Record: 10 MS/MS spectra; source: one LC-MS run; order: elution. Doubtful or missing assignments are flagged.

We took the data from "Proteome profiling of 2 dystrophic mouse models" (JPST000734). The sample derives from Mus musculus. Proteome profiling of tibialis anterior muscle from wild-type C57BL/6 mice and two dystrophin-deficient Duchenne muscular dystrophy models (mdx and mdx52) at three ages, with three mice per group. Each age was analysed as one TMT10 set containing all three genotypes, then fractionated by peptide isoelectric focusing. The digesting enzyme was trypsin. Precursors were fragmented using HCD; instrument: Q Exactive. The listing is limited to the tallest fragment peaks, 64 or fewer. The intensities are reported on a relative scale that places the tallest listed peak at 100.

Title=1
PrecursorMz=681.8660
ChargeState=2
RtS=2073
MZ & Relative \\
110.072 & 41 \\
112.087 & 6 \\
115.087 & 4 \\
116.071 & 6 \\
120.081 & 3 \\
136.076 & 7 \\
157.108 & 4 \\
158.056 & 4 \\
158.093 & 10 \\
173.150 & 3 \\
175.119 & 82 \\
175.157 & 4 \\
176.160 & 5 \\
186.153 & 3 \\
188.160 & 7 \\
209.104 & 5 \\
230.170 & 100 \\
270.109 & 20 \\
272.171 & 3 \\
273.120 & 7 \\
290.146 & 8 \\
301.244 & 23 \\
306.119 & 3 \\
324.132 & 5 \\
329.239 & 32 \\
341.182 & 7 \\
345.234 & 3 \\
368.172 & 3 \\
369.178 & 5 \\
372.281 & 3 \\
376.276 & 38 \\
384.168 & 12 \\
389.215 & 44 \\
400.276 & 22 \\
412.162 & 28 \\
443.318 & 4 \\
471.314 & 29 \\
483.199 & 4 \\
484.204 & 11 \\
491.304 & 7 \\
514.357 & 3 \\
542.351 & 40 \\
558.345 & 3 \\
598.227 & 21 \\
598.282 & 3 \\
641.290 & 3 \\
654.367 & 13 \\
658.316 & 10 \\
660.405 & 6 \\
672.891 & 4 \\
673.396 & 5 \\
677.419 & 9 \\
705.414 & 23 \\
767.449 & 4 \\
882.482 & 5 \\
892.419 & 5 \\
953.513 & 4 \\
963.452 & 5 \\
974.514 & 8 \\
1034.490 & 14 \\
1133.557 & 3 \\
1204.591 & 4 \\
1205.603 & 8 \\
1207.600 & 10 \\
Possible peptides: no peptide assigned

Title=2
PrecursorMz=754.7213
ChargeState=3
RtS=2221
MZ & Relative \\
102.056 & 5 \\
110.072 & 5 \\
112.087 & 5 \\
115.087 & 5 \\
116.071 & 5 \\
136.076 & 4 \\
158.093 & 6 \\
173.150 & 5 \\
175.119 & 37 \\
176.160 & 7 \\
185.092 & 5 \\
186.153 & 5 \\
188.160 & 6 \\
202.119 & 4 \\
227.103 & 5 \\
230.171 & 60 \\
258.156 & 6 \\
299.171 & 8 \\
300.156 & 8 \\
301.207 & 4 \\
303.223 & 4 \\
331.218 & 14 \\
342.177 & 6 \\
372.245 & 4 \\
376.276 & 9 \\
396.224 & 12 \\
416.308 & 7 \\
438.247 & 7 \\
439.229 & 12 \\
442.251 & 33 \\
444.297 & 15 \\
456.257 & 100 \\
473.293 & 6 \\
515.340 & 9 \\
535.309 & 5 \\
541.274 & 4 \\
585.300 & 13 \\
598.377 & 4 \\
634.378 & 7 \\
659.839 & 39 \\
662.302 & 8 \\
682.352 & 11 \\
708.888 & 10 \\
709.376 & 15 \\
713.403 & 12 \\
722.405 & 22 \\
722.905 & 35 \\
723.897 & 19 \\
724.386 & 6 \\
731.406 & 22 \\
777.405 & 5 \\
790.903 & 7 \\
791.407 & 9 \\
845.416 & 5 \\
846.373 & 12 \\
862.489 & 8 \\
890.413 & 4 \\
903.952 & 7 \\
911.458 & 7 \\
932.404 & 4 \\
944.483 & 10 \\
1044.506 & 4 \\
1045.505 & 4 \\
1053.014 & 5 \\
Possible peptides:
  [TMT6plex]-PDSW[Oxidation]DK[TMT6plex]DVYPEPPSR (favoured)
Fragment annotation: immonium E 102.056, immonium R-NH3 112.087, immonium Y 136.076, y1-NH3 158.093, y1 175.119, internal-PS 185.092, internal-PE 227.103, intact tag 230.171, y3-NH3 342.177, y4-H2O 438.247, y4-NH3 439.229, b2 442.251, y4 456.257, internal-DK[TMT6plex] 473.293, y5 585.300, b7^2 659.839, y6 682.352, y10^2 708.888, b8^2 709.376, b9^2 790.903, b9^2 isotope 791.407, y7 845.416, b11^2 903.952, y8 944.483

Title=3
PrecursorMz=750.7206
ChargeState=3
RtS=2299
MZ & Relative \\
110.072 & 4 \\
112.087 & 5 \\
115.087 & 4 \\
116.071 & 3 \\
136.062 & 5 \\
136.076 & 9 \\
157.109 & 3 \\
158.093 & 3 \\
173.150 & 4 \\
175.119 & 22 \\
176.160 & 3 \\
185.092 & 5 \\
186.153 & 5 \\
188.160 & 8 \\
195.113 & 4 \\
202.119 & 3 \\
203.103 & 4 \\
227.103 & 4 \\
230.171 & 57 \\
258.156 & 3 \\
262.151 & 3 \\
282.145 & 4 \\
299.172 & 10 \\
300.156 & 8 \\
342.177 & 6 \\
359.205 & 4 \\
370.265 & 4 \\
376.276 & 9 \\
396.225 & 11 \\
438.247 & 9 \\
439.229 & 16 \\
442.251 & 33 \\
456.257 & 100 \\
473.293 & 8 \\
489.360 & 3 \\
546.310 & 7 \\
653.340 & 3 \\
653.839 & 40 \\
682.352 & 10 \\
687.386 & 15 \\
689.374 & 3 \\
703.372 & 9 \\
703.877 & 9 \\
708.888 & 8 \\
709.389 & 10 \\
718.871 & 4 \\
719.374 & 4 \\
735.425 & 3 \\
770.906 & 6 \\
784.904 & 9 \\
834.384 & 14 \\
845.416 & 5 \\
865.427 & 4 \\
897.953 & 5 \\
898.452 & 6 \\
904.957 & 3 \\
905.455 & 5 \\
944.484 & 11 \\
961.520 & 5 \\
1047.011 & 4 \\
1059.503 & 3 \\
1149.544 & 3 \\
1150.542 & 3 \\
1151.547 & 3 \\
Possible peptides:
  [TMT6plex]-PDSW[Trp->Kynurenin]DK[TMT6plex]DVYPEPPSR (probable)
Fragment annotation: immonium R-NH3 112.087, immonium Y 136.076, y1-H2O 157.109, y1-NH3 158.093, y1 175.119, internal-PS 185.092, internal-PP 195.113, internal-PE 227.103, intact tag 230.171, y2 262.151, internal-PPS 282.145, y3-NH3 342.177, y3 359.205, y4-H2O 438.247, y4-NH3 439.229, b2 442.251, y4 456.257, internal-DK[TMT6plex] 473.293, b7^2 653.839, y6 682.352, internal-DK[TMT6plex]DV 687.386, b8^2 703.372, b8^2 isotope 703.877, y10^2 708.888, y10^2 isotope 709.389, internal-K[TMT6plex]DVY 735.425, b9^2 784.904, b5 834.384, y7 845.416, b11^2 897.953, b11^2 isotope 898.452, y13^2 904.957, y13^2 isotope 905.455, y8 944.484, y9 1059.503

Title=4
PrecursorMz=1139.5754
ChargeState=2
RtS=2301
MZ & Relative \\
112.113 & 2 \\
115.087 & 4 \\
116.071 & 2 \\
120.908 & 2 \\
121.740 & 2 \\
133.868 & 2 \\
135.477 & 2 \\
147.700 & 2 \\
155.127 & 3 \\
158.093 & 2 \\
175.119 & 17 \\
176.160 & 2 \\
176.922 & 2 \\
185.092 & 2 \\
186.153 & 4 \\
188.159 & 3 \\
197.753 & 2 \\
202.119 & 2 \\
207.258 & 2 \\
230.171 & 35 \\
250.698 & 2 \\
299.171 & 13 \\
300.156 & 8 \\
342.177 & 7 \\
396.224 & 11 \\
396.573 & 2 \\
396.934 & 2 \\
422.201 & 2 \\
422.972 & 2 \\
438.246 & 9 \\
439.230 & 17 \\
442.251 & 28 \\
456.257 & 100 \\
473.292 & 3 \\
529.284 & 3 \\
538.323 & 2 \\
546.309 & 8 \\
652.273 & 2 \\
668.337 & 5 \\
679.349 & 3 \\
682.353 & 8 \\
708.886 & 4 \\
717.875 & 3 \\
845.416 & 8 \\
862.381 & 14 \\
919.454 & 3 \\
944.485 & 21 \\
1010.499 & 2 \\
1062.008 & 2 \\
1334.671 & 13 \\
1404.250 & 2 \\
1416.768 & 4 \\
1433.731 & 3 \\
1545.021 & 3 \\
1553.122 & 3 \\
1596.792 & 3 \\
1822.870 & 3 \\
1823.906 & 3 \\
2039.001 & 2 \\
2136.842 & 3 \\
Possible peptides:
  [TMT6plex]-PDSW[Dioxidation]DK[TMT6plex]DVYPEPPSR (probable)
Fragment annotation: y1-NH3 158.093, y1 175.119, internal-PS 185.092, intact tag 230.171, y3-NH3 342.177, y4-H2O 438.246, y4-NH3 439.230, b2 442.251, y4 456.257, internal-DK[TMT6plex] 473.292, b3 529.284, y6 682.353, y10^2 708.886, y7 845.416, b5 862.381, y8 944.485, b7 1334.671, y10 1416.768, b8 1433.731, b9 1596.792

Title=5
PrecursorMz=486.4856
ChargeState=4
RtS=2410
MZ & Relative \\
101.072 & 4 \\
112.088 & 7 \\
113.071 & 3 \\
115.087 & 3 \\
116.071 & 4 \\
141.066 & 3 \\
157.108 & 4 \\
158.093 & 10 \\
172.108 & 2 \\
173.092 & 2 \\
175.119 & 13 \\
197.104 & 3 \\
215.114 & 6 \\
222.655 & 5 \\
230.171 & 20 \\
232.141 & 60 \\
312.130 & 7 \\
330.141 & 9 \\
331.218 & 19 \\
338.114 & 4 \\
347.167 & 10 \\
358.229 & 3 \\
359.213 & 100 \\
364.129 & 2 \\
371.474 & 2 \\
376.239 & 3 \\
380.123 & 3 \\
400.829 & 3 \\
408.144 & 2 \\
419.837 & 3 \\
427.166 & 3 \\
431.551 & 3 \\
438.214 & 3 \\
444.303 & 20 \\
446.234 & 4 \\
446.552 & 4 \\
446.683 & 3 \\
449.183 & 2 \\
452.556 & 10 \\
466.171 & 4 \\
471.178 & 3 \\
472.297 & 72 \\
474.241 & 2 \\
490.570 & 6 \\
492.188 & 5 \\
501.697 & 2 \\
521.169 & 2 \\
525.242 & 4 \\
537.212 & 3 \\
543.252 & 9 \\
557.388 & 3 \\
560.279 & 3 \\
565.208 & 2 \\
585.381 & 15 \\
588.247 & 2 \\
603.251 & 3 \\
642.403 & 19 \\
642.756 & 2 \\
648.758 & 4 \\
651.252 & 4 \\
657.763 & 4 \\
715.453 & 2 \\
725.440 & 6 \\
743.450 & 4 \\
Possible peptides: not identified

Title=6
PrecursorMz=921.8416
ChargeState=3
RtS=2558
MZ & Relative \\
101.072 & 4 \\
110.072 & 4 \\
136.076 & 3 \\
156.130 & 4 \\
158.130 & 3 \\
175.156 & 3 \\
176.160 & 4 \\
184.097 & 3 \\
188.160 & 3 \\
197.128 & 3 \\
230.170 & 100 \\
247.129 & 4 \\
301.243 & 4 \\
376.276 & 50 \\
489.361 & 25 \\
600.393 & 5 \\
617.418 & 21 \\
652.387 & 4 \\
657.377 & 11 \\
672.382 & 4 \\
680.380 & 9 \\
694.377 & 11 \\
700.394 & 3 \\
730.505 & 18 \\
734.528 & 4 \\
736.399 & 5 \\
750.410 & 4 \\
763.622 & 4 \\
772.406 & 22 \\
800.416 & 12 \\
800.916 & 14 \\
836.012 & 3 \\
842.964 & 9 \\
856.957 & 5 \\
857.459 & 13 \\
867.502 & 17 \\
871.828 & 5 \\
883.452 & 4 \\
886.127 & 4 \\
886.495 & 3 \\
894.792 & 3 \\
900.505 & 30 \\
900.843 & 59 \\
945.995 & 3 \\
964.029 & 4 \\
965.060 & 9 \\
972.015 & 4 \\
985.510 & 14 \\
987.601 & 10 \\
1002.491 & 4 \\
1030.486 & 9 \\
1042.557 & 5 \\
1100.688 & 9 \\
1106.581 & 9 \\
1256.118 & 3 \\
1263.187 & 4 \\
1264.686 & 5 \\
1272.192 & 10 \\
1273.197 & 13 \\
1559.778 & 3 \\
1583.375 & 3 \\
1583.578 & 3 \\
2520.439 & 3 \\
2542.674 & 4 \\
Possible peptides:
  [TMT6plex]-AQK[Succinyl]DEEK[TMT6plex]M[Oxidation]EIQEIQLK[TMT6plex] (probable)
Fragment annotation: immonium Q 101.072, intact tag 230.170, y1 376.276, y2 489.361, y3-NH3 600.393, y3 617.418, b3 657.377, y9-NH3^2 680.380, b7^2 694.377, y4 730.505, b4 772.406, prec-CH4SO^3 900.505, prec-CH4SO^3 isotope 900.843, y6 987.601, a6 1002.491, b6 1030.486, y7 1100.688

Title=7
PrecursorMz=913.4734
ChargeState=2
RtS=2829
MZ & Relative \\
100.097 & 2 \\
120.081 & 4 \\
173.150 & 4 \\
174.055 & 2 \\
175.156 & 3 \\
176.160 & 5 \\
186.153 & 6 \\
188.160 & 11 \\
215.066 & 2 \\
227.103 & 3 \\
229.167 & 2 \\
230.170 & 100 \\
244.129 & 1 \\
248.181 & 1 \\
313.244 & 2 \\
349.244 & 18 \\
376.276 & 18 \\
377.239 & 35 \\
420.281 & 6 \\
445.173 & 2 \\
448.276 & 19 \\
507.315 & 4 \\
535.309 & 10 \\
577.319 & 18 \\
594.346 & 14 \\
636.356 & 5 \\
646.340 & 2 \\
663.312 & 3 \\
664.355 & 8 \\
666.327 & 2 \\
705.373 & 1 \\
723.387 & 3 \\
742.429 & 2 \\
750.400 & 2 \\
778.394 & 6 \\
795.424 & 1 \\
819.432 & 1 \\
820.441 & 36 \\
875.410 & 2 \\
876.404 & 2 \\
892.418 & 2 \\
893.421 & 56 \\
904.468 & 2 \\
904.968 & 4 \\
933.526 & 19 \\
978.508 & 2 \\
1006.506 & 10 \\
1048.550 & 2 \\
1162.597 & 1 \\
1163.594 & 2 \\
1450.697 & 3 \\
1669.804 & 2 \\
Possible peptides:
  [TMT6plex]-FASENDLPEW[Dioxidation]K[TMT6plex] (probable)
Fragment annotation: immonium F 120.081, internal-PE 227.103, intact tag 230.170, a1 349.244, y1 376.276, b1 377.239, a2 420.281, internal-PEW[Dioxidation] 445.173, b2 448.276, a3 507.315, b3 535.309, y2-NH3 577.319, y2 594.346, a4 636.356, b4-H2O 646.340, b4 664.355, y3-H2O 705.373, y3 723.387, a5 750.400, b5 778.394, y4 820.441, b6-H2O 875.410, b6 893.421, prec-H2O^2 904.468, prec-NH3^2 904.968, y5 933.526, a7 978.508, b7 1006.506, y6 1048.550, y7 1162.597

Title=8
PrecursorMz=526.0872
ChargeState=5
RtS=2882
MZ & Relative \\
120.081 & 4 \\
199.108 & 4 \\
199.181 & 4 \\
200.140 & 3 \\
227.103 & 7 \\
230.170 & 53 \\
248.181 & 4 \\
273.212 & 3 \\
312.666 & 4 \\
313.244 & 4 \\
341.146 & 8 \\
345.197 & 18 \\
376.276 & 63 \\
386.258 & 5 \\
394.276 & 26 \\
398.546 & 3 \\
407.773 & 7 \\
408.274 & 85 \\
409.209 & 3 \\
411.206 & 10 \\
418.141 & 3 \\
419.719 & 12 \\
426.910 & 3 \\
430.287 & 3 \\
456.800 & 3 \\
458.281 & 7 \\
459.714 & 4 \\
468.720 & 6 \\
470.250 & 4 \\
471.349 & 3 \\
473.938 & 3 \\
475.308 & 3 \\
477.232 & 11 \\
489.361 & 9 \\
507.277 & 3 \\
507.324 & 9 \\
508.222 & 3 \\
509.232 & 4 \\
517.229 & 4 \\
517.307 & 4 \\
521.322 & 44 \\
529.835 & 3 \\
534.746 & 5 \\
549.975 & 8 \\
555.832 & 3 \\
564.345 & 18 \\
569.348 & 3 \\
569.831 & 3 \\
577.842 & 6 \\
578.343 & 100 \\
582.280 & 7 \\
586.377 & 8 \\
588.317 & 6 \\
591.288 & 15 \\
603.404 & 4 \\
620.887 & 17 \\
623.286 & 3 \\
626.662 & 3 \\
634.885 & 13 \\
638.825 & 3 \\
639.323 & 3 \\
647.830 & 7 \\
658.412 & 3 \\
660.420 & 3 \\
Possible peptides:
  [TMT6plex]-DLK[TMT6plex]PENILLDDNM[Oxidation]NIK[TMT6plex] plus a calcium ion in place of two protons (+37.947 Da), site not determined (probable)
Fragment annotation: internal-PE-CO 199.108, internal-PE 227.103, intact tag 230.170, internal-PEN 341.146, b1 345.197, y1 376.276, b3^2 408.274, a2 430.287, b4^2 456.800, b2 458.281, y2-H2O 471.349, y6-CH4SO^2 477.232, y2 489.361, y6^2 509.232, b5^2 521.322, b6-NH3^2 569.831, b6^2 578.343, y3-NH3 586.377, y8-CH4SO^2 591.288, y3 603.404, y8^2 623.286, b7^2 634.885

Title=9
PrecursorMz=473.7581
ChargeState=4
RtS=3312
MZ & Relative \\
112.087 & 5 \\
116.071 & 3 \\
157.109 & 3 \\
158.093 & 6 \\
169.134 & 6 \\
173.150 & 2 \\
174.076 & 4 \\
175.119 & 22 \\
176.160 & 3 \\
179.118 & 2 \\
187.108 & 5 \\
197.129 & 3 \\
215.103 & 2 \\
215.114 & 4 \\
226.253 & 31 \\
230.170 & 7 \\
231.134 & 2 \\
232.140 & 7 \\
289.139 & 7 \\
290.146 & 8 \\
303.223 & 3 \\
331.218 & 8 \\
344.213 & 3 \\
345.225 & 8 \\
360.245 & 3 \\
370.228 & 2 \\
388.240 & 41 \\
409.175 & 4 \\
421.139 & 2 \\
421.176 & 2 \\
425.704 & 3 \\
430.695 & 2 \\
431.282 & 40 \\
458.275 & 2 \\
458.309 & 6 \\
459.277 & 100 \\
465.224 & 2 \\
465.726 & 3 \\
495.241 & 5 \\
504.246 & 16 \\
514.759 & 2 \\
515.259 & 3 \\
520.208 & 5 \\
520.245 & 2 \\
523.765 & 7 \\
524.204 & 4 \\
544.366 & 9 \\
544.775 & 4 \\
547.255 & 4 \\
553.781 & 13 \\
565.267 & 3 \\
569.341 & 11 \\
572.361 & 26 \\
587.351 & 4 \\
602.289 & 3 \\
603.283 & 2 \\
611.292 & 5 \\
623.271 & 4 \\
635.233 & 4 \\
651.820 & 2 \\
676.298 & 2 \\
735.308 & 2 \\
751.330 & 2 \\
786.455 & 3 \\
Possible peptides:
  [TMT6plex]-TGAIVDVPVGEELLGR and a potassium ion in place of a proton (+37.956 Da), position not fixed by the fragments (probable)
Fragment annotation: immonium R-NH3 112.087, y1-H2O 157.109, y1-NH3 158.093, internal-VP-CO 169.134, y1 175.119, internal-VD-CO 187.108, internal-VP 197.129, internal-VD 215.103, y2-NH3 215.114, intact tag 230.170, y2 232.140, a1 303.223, b1 331.218, y3 345.225, a2 360.245, b2-H2O 370.228, b2 388.240, a3 431.282, y4 458.309, b3 459.277, y9-H2O^2 495.241, y9^2 504.246, a4 544.366, y10-H2O^2 544.775, y10^2 553.781, y5-H2O 569.341, b4 572.361, y5 587.351, y11-H2O^2 602.289, y11^2 611.292, y12-H2O^2 651.820, b6 786.455

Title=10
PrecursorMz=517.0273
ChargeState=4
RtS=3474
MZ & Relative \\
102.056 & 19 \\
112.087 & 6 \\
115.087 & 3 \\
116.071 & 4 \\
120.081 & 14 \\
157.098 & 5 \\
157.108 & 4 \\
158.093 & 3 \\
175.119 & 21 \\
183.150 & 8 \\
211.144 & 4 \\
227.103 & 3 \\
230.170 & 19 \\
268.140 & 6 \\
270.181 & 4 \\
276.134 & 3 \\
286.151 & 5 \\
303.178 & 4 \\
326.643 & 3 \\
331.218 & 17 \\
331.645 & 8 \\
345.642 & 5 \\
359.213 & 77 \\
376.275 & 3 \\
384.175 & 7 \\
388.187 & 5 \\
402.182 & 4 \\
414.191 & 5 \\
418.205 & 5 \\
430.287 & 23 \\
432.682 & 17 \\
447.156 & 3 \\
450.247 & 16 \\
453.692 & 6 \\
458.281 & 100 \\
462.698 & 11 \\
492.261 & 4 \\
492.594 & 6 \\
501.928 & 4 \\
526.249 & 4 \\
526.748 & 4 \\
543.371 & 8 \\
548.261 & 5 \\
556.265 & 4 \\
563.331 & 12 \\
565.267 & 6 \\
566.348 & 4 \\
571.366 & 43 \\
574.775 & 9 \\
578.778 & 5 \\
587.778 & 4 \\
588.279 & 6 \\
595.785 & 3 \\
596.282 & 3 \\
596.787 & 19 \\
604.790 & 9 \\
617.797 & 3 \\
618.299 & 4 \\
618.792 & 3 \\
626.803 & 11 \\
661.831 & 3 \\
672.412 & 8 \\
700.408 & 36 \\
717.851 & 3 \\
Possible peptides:
  [TMT6plex]-EVIELPLTNPELFQR and a calcium ion in place of two protons (+37.947 Da), position not fixed by the fragments (probable)
Fragment annotation: immonium E 102.056, immonium R-NH3 112.087, immonium F 120.081, y1-H2O 157.108, y1-NH3 158.093, y1 175.119, internal-LP-CO 183.150, internal-LP 211.144, intact tag 230.170, internal-FQ 276.134, y2-NH3 286.151, y2 303.178, a1 331.218, b1 359.213, y6^2 414.191, a2 430.287, y3 450.247, b2 458.281, y7-NH3^2 462.698, a3 543.371, y4 563.331, b3 571.366, y10-H2O^2 617.797, y10-H2O^2 isotope 618.299, y10^2 626.803, a4 672.412, b4 700.408